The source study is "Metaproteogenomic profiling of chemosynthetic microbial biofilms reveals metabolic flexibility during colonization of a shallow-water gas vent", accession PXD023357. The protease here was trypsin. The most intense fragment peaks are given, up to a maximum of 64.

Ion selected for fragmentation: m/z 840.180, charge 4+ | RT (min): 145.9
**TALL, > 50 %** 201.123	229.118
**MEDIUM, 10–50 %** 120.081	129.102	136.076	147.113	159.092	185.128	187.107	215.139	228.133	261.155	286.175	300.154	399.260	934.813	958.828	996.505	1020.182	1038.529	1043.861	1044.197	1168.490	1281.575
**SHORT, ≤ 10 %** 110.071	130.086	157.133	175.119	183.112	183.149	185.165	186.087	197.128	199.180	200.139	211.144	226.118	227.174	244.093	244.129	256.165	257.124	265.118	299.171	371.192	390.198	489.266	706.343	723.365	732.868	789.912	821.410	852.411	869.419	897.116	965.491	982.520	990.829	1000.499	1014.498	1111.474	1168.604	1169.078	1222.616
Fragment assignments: 129.102 is y1-H2O+, 130.086 is y1-NH3+, 136.076 is imm. Y, 147.113 is y1+, 157.133 is internal LA-CO, 185.128 is internal LA, 186.087 is internal AN, 200.139 is internal LN-CO, 201.123 is a2+, 228.133 is internal LN, 229.118 is b2+, 244.093 is internal NE, 244.129 is y2-NH3+, 256.165 is internal LAA, 257.124 is internal AAN, 261.155 is y2+, 299.171 is internal NAL, 300.154 is b3+, 371.192 is b4+, 390.198 is y3+, 489.266 is y4+, 706.343 is y6-NH3+, 723.365 is y6+, 732.868 is y12++, 821.410 is y20+++, 852.411 is y7+, 897.116 is y22+++, 934.813 is y23+++, 965.491 is y8+, 996.505 is y25+++, 1020.182 is y26+++, 1043.861 is y27+++, 1044.197 is y27+++ M+1
Top candidate: DLAANALNLVREEQNELNQEKIEAYVENK
Match confidence: 99%
PTMs: none
Monoisotopic mass: 3356.6848 Da
Intensity explained: 65%
Cleavages seen: 14 of 28
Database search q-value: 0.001